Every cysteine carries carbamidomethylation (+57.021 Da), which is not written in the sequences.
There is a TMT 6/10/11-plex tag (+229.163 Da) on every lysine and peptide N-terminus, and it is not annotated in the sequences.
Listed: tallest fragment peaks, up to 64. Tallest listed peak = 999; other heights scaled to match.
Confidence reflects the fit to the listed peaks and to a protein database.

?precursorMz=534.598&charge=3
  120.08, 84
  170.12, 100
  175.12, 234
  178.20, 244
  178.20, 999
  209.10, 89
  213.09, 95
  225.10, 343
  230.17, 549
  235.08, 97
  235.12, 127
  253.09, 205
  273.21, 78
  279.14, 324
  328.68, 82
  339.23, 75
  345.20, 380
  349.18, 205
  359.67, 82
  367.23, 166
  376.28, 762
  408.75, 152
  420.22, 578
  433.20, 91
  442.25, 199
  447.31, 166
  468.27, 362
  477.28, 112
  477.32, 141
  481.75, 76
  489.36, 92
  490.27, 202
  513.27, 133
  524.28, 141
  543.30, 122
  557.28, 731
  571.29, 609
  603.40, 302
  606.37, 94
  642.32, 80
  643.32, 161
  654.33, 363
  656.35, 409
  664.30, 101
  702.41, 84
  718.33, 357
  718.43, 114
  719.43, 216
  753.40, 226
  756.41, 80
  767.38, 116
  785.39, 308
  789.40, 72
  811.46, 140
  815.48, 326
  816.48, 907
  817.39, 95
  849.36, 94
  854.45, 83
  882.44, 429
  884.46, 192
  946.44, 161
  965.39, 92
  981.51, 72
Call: DPEM[Oxidation]VEVHASSR, probability 99%
Mods: oxidation on M4
Chemical formula: C63[13C]4H109N18[15N]O24S
Calculated mass: 1600.7718 Da
Share of listed intensity explained: 47%
Backbone bonds with an ion: 10 of 11
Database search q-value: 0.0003
Species: Mus musculus
Precursor neutral mass: 1600.772 Da
Order not fixed by the main ion series: none
Explained peaks:
- 175.12: y1
- 230.17: cleaved tag
- 279.14: y5++
- 328.68: y6++
- 345.20: b1
- 349.18: y3
- 420.22: y4
- 442.25: b2
- 513.27: precursor-CH4SO+++
- 543.30: a3
- 557.28: y5
- 571.29: b3
- 654.33: b4-CH4SO
- 656.35: y6
- 718.33: b4
- 753.40: b5-CH4SO
- 767.38: y7-H2O
- 785.39: y7
- 789.40: a5
- 817.39: b5
- 882.44: b6-CH4SO
- 884.46: y8
- 946.44: b6
- 981.51: b7-CH4SO

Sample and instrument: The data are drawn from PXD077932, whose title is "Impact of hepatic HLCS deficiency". Organism: Mus musculus. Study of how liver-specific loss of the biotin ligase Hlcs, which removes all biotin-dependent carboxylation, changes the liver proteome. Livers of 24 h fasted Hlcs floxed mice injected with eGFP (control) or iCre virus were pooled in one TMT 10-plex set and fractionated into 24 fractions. Experimental condition: run type: fraction series; material: liver; genotype: Hlcs floxed; time: 24 h fasted; tmt mix: eGFP-injected control and iCre-injected Hlcs liver knockout; fraction: 14. enzyme=trypsin. Run on Orbitrap Fusion Lumos, fragmented with HCD.